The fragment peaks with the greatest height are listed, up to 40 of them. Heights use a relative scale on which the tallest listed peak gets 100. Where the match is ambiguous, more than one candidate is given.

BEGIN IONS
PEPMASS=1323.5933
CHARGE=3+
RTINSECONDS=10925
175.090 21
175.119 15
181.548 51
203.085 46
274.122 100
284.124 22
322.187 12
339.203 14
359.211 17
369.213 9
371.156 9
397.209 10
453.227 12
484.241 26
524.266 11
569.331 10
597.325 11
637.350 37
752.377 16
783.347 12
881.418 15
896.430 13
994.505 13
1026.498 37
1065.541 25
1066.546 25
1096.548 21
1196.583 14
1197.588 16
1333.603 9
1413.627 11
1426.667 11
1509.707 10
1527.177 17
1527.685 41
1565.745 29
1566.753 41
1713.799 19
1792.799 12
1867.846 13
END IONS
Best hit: MAAISESNINLC[Carbamidomethyl]GSHC[Carbamidomethyl]GVSIGEDGPSQ[Deamidated]MALEDLAMFR, about even; else MAAISESNIN[Deamidated]LC[Carbamidomethyl]GSHC[Carbamidomethyl]GVSIGEDGPSQMALEDLAMFR, less likely; else MAAISESN[Deamidated]INLC[Carbamidomethyl]GSHC[Carbamidomethyl]GVSIGEDGPSQMALEDLAMFR, less likely
Neutral mass: 3967.758 Da
Annotation for the first candidate: 175.090 a2; 175.119 y1; 203.085 b2; 274.122 b3; 322.187 y2; 371.156 int(GPSQ[Deamidated]); 453.227 y3; 524.266 y4; 637.350 y5; 752.377 y6; 881.418 y7; 994.505 y8; 1065.541 y9; 1066.546 y9+i; 1196.583 y10; 1197.588 y10+i; 1509.707 y13; 1792.799 y16-H2O

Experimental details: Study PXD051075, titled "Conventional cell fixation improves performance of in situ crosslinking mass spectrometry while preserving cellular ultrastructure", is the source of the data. The study's record names Escherichia coli and Homo sapiens. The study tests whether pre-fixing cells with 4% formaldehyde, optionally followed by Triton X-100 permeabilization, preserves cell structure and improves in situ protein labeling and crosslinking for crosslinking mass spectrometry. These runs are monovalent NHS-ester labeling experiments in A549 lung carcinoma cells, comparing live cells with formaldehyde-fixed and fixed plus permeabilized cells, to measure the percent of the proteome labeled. The digest was prepared with trypsin. Note that the data were acquired on Orbitrap Eclipse with HCD fragmentation.